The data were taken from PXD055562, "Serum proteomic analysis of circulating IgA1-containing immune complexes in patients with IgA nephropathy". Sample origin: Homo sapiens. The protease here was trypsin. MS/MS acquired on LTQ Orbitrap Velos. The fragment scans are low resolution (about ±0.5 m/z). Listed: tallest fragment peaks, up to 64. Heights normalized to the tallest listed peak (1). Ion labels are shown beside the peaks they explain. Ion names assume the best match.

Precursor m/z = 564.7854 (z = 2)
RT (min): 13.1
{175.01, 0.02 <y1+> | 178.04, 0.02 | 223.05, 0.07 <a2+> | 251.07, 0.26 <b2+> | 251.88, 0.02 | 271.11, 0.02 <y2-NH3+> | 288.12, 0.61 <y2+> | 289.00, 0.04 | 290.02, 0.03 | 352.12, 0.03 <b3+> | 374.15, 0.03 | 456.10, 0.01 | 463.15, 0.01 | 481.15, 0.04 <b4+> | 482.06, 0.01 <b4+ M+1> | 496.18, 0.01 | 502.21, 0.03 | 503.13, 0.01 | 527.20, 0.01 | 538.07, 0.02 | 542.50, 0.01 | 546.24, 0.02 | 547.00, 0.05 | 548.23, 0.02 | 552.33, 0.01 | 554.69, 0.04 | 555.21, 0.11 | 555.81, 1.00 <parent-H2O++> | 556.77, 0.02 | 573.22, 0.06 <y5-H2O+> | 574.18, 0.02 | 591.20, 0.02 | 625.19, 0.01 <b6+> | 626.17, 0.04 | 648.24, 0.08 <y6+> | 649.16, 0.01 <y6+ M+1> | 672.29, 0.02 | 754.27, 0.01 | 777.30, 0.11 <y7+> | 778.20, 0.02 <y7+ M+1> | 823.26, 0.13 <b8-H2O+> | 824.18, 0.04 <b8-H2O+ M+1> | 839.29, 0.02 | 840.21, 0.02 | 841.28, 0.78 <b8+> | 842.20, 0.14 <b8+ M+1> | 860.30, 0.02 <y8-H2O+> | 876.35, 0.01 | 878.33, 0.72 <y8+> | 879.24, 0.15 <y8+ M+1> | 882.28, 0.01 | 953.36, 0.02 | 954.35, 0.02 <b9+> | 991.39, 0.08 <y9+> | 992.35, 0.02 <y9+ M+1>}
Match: HLTEGSTDLR
Confidence: 0.99
Theoretical neutral mass: 1127.5571 Da
Precursor error: -0.8 ppm
From protein: Apolipoprotein M (APOM, O95445)
Peptide ends: one end was not made by the enzyme
Stretches of unproven order: G5-S6, T7-D8